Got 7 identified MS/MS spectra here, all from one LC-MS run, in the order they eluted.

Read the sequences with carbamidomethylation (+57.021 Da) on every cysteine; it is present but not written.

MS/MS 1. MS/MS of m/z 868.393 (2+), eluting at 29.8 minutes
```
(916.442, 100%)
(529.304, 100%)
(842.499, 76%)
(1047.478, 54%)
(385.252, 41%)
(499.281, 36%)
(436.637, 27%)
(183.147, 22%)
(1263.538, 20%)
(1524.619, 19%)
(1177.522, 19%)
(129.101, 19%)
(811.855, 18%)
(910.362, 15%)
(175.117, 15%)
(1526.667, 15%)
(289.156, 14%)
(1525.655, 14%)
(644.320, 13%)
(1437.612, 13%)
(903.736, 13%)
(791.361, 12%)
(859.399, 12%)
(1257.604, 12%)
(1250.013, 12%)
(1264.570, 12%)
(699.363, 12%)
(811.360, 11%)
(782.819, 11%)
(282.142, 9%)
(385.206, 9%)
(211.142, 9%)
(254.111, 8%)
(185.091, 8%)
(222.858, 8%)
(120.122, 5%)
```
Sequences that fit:
1) LPSSSSEMGSQDGSPLR at M+1, probability 90%
Neutral mass: 1734.771 Da (M+1 peak)
Annotation: 175.117 is y1, 183.147 is a2, 185.091 is internal PS, 211.142 is b2, 385.206 is b4, 385.252 is y3, 529.304 is y5, 916.442 is y9, 1047.478 is y10, 1437.612 is y14

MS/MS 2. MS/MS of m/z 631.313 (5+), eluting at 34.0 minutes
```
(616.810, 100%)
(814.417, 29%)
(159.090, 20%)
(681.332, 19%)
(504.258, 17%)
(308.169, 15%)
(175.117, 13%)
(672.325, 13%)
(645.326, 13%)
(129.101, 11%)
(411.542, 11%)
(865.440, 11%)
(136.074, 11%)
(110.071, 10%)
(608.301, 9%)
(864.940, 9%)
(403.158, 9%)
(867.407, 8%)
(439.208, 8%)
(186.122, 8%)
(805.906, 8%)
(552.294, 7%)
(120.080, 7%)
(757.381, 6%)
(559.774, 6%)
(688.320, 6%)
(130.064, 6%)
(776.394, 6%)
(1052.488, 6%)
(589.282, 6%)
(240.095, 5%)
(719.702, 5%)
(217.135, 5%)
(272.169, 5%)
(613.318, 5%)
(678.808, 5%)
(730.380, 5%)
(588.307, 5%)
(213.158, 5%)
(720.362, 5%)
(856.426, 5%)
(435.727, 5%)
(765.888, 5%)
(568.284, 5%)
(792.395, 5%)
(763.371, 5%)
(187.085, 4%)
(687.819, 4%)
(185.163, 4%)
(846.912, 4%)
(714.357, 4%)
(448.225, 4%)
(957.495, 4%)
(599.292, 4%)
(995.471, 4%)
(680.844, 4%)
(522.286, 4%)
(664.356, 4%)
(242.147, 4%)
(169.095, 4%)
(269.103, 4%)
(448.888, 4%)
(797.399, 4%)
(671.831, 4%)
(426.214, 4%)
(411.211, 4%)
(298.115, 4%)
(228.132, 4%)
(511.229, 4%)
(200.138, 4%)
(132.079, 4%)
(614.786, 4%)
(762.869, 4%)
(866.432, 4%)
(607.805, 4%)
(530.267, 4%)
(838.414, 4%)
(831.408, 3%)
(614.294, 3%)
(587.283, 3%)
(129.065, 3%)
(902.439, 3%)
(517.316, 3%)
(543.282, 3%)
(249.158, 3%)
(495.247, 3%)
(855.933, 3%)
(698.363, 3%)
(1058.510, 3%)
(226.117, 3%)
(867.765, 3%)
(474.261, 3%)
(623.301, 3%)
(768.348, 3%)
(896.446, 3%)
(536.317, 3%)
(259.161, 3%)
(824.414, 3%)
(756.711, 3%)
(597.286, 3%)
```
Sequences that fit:
1) VAHMIEWQGWGKTPAVQPQHSHESVRR at M+1, probability 90%
Neutral mass: 3151.529 Da (M+1 peak)
Annotation: 110.071 is immonium H, 159.090 is immonium W, 169.095 is internal PA, 175.117 is y1, 186.122 is internal GK, 200.138 is internal VQ-28, 226.117 is internal QP, 228.132 is internal VQ, 259.161 is y4^2, 269.103 is internal HM, 308.169 is b3, 411.211 is a4, 411.542 is y10^3, 435.727 is y7^2, 439.208 is b4, 495.247 is y8-18^2, 504.258 is y8^2, 511.229 is internal HMIE, 517.316 is y4, 543.282 is y14^3, 552.294 is b5, 559.774 is y9-17^2, 568.284 is y9^2, 607.805 is y10-18^2, 608.301 is y10-17^2, 616.810 is y10^2, 671.831 is y11-18^2, 672.325 is y11-17^2, 680.844 is y11^2, 681.332 is b6, 719.702 is y19^3, 730.380 is y12^2, 757.381 is y13-17^2, 762.869 is b13^2, 763.371 is b13^2 iso1, 765.888 is y13^2, 805.906 is y14-17^2, 814.417 is y14^2, 824.414 is y21^3, 846.912 is b15^2, 855.933 is y15-18^2, 856.426 is y15-17^2, 864.940 is y15^2, 865.440 is y15^2 iso1, 867.407 is b7, 896.446 is b16^2, 957.495 is y17^2, 995.471 is b8, 1052.488 is b9

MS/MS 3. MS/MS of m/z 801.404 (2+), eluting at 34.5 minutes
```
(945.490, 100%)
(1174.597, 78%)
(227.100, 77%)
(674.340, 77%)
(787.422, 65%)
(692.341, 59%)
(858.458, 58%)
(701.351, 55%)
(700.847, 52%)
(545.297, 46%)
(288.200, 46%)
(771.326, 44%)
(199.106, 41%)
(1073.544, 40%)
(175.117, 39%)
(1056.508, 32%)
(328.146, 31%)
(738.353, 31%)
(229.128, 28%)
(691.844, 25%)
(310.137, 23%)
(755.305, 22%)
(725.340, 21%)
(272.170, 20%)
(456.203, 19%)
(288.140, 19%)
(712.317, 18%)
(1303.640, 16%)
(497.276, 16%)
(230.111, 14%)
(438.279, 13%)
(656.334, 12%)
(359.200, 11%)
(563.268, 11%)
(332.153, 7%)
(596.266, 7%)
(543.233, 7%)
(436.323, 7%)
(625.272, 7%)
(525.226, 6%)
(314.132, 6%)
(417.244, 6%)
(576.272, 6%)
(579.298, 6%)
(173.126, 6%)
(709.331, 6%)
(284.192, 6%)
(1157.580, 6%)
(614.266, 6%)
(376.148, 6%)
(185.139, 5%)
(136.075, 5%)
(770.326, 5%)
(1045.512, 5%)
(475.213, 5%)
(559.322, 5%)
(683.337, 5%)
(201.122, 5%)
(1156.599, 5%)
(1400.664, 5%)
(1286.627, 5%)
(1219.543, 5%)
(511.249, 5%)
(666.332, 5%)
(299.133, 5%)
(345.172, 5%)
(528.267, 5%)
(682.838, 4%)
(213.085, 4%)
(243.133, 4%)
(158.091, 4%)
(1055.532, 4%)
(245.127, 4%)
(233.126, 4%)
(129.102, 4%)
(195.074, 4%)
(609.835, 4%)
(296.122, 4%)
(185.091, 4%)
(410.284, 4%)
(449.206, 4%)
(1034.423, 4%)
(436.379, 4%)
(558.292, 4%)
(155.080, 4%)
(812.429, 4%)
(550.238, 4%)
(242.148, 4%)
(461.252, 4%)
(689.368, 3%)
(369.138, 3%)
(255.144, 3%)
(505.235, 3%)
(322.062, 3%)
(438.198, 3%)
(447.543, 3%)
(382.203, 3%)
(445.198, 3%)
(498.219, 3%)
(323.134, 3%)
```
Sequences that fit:
1) LSPETQSAIEQEIR at M+1, probability 90%
Neutral mass: 1600.793 Da (M+1 peak)
Annotation: 158.091 is y1-17, 173.126 is a2, 175.117 is y1, 185.091 is internal SP, 199.106 is internal PE-28, 201.122 is b2, 227.100 is internal PE, 230.111 is internal TQ, 243.133 is internal IE, 288.200 is y2, 296.122 is internal SPE-18, 310.137 is internal PET-18, 314.132 is internal SPE, 328.146 is internal PET, 417.244 is y3, 456.203 is internal PETQ, 528.267 is b5, 543.233 is internal PETQS, 545.297 is y4, 656.334 is y5-18, 674.340 is y5, 691.844 is y12-18^2, 692.341 is y12-17^2, 700.847 is y12^2, 701.351 is y12^2 iso1, 725.340 is b7-18, 787.422 is y6, 858.458 is y7, 945.490 is y8, 1055.532 is y9-18, 1056.508 is b10, 1073.544 is y9, 1156.599 is y10-18, 1157.580 is y10-17, 1174.597 is y10, 1286.627 is y11-17, 1303.640 is y11

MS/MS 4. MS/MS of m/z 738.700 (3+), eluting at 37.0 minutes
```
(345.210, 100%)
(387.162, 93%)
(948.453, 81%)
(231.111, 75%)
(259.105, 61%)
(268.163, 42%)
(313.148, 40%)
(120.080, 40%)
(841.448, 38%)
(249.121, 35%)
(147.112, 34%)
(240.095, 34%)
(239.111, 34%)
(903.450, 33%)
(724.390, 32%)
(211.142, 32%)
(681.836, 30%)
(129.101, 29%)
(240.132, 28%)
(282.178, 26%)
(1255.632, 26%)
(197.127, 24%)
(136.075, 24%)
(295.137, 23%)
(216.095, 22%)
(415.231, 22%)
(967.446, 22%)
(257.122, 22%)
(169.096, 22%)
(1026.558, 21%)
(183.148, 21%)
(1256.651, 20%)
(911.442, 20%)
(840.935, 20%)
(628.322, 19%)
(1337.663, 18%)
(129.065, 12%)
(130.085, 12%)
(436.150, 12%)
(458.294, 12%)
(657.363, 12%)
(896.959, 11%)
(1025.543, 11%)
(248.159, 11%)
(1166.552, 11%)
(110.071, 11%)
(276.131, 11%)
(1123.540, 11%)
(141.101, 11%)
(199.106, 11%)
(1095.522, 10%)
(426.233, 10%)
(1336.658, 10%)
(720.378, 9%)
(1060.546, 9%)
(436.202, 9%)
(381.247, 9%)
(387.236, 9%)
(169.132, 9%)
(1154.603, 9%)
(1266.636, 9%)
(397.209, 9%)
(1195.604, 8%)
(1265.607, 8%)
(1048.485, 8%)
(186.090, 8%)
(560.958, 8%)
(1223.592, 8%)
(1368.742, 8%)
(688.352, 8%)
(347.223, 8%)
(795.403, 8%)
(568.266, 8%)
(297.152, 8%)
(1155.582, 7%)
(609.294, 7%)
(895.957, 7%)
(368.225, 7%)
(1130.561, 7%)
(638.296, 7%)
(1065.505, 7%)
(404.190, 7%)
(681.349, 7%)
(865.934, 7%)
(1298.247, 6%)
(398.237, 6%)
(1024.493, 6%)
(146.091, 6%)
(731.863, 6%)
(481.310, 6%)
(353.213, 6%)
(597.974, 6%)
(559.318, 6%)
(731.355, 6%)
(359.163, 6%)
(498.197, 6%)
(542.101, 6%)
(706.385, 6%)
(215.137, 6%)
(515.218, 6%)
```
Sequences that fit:
1) EFQQPSQITESTIHEIPTK at M+1, probability 90%
Neutral mass: 2213.078 Da (M+1 peak)
Annotation: 110.071 is immonium H, 120.080 is immonium F, 129.101 is y1-18, 130.085 is y1-17, 147.112 is y1, 248.159 is y2, 249.121 is a2, 259.105 is b2-18, 295.137 is internal QPS-18, 313.148 is internal QPS, 345.210 is y3, 387.162 is b3-18, 404.190 is internal FQQ, 426.233 is internal PSQI, 458.294 is y4, 515.218 is b4-18, 628.322 is y11^2, 706.385 is y6-18, 724.390 is y6, 840.935 is y15^2, 895.957 is y16-18^2, 1025.543 is y9, 1154.603 is y10, 1255.632 is y11, 1368.742 is y12

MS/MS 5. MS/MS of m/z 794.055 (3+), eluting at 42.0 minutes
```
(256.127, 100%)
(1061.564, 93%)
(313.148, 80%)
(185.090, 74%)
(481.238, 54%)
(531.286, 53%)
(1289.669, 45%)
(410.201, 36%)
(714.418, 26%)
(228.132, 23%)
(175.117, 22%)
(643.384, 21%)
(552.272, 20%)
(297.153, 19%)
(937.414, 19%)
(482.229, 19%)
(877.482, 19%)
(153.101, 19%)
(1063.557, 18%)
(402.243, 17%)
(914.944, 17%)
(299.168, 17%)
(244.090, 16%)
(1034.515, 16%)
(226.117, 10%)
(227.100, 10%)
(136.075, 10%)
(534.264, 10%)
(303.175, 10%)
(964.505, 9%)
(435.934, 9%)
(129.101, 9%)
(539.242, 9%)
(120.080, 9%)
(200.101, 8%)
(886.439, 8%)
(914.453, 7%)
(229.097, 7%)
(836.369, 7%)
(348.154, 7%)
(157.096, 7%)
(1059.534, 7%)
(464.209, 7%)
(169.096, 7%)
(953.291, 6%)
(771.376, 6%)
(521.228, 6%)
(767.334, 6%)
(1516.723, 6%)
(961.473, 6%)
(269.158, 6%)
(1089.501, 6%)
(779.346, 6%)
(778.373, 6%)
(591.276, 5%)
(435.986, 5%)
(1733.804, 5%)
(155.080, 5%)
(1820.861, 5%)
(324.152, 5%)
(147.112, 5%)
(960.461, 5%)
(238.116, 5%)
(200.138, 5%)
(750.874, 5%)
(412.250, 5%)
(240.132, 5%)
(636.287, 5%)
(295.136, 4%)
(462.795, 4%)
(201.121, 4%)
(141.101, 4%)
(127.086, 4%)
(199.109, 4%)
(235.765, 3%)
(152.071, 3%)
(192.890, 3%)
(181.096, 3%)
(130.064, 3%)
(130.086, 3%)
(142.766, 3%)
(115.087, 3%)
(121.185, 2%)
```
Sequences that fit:
1) (+43.01)-AAAGPAAGPTGPEPMPSYAQLVQR, probability 90%
Neutral mass: 2379.143 Da
Annotation: 136.075 is immonium Y, 175.117 is y1, 200.101 is internal AAG, 226.117 is internal AGP, 238.116 is internal GPT-18, 240.132 is internal PAA, 256.127 is internal GPT, 297.153 is internal AAGP, 303.175 is y2, 313.148 is internal GPTG, 324.152 is internal PEP, 348.154 is internal PSY, 402.243 is y3, 412.250 is internal AQLV, 482.229 is b6, 531.286 is y9^2, 643.384 is y5, 714.418 is y6, 778.373 is y14-17^2, 877.482 is y7, 914.453 is y17^2, 964.505 is y8, 1061.564 is y9

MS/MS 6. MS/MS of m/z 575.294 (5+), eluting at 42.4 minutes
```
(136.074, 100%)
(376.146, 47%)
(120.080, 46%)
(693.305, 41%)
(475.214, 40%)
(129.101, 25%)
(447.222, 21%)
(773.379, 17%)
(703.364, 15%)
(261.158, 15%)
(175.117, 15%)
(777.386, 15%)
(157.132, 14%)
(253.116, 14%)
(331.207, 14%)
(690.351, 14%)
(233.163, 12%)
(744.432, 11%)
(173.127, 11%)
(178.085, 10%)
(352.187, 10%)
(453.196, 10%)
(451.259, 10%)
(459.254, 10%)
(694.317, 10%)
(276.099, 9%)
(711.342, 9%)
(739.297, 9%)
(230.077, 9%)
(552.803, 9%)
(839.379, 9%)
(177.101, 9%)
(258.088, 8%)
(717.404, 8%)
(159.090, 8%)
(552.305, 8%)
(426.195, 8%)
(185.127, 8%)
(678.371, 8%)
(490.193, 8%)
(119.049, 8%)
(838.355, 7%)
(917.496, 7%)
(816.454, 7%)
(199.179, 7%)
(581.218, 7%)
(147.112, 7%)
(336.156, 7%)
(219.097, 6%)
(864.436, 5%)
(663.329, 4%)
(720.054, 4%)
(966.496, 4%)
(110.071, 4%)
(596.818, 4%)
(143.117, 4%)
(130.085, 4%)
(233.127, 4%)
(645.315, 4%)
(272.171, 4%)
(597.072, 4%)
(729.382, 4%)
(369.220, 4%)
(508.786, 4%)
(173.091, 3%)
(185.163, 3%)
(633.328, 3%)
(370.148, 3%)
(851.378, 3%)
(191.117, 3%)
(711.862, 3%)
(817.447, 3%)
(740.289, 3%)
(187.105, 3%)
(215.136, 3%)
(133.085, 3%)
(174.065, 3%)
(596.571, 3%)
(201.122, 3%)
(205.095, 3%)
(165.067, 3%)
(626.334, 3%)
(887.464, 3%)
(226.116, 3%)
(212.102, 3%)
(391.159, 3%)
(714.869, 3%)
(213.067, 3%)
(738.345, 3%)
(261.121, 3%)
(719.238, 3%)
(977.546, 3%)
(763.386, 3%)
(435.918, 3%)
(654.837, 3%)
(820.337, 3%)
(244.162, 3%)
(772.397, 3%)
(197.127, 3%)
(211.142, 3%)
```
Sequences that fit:
1) M(+15.99)QVDPQKYKGIFNGFSVTLKEDGVR, probability 90%
Neutral mass: 2871.434 Da
Annotation: 120.080 is immonium F, 136.074 is immonium Y, 175.117 is y1, 212.102 is b2-64, 258.088 is b2-18, 276.099 is b2, 331.207 is y3, 352.187 is y6^2, 426.195 is b4-64, 459.254 is y8^2, 490.193 is b4, 508.786 is y9^2, 552.305 is y10^2, 552.803 is y10^2 iso1, 703.364 is y6, 720.054 is y19^3, 816.454 is y7, 917.496 is y8

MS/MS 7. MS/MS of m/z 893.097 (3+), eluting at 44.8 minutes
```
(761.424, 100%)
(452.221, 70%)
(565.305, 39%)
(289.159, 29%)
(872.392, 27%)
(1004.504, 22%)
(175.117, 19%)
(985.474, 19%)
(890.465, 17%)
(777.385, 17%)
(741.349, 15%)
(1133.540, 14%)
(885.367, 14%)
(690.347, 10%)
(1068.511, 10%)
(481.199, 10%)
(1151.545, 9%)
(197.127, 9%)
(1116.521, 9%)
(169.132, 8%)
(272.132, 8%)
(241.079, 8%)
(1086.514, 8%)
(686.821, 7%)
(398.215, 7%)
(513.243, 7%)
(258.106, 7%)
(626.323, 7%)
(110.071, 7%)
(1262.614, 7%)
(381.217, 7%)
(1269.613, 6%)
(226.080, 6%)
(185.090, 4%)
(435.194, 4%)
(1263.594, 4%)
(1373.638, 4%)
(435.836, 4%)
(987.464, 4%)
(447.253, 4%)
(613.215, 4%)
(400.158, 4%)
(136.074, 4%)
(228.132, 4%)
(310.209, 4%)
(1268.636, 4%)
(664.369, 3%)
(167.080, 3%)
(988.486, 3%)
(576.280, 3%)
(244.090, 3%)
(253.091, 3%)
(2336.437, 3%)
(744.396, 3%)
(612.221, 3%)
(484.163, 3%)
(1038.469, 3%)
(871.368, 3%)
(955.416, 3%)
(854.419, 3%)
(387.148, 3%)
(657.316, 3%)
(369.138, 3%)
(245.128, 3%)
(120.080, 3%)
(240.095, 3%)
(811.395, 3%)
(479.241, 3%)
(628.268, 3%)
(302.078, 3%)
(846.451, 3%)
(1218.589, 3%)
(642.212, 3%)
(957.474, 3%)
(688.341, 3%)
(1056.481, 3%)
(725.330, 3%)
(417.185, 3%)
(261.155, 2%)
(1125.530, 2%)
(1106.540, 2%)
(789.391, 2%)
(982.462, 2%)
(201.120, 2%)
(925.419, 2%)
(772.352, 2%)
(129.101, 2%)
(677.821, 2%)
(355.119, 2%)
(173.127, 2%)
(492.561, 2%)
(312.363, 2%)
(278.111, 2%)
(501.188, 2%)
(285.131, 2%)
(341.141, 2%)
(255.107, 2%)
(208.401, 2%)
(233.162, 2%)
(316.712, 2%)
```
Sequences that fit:
1) IFHDLDMLTTVQEENEPVIYNR at M+1, probability 85%
Neutral mass: 2676.269 Da (M+1 peak)
Annotation: 110.071 is immonium H, 120.080 is immonium F, 136.074 is immonium Y, 169.132 is internal PV-28, 173.127 is internal TV-28, 175.117 is y1, 197.127 is internal PV, 201.120 is internal TV, 226.080 is internal EN-18, 228.132 is internal VQ, 233.162 is a2, 240.095 is internal QE-18, 244.090 is internal EN, 245.128 is internal ML, 253.091 is internal HD, 258.106 is internal QE, 261.155 is b2, 272.132 is y2-17, 278.111 is internal YN, 285.131 is internal FH, 289.159 is y2, 310.209 is internal PVI, 341.141 is internal NEP, 369.138 is internal QEE-18, 381.217 is y6^2, 387.148 is internal QEE, 398.215 is b3, 400.158 is internal FHD, 435.194 is y3-17, 452.221 is y3, 481.199 is internal HDLD, 501.188 is internal QEEN, 513.243 is b4, 565.305 is y4, 626.323 is b5, 664.369 is y5, 686.821 is y11-18^2, 741.349 is b6, 744.396 is y6-17, 761.424 is y6, 872.392 is b7, 890.465 is y7, 957.474 is a8, 985.474 is b8, 987.464 is y8-17, 1004.504 is y8, 1056.481 is b18^2, 1068.511 is b9-18, 1086.514 is b9, 1116.521 is y9-17, 1133.540 is y9, 1268.636 is b11-18, 1373.638 is y11-17

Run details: Species sampled: Homo sapiens. Digestion enzyme: trypsin. Precursors were fragmented using HCD.